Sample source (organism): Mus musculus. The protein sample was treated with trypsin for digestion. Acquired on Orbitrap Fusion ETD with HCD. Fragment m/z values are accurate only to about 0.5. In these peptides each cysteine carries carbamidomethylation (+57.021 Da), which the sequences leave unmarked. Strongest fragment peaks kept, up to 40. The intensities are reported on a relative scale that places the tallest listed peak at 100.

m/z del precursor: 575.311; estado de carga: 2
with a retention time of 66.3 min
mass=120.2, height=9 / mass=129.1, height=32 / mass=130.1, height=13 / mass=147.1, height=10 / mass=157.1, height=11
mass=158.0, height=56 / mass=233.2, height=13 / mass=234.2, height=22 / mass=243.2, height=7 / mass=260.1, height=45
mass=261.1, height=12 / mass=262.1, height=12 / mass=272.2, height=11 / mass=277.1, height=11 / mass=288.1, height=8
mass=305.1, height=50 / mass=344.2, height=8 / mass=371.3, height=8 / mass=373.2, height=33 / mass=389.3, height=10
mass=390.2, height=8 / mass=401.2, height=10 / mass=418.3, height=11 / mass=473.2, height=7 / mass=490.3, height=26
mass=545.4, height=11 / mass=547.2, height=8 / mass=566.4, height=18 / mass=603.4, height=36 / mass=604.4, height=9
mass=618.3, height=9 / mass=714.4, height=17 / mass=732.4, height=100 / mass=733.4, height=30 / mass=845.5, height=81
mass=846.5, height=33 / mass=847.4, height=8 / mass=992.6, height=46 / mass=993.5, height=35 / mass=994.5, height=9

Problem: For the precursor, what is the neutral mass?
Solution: The m/z less the proton mass (1.00728), all multiplied by 2, is 1148.607 Da.

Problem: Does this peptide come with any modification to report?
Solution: Yes. Reportable: carbamylation on the N-terminus.

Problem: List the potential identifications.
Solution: [+43.0058]-NFLELTELK [fairly high, 90%]

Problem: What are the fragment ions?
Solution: Imm-F (120.2) | y1-H2O (129.1) | y1 (147.1) | b1 (158.0) | y2-NH3 (243.2) | y2 (260.1) | a2 (277.1) | b2-NH3 (288.1) | b2 (305.1) | y3-H2O (371.3) | y3 (389.3) | b3-NH3 (401.2) | b3 (418.3) | y4-NH3 (473.2) | y4 (490.3) | b4 (547.2) | precursor-H2O 2+ (566.4) | y5 (603.4) | y5 isotope (604.4) | y6-H2O (714.4) | y6 (732.4) | y6 isotope (733.4) | y7 (845.5) | y7 isotope (846.5) | y8 (992.6) | y8 isotope (993.5)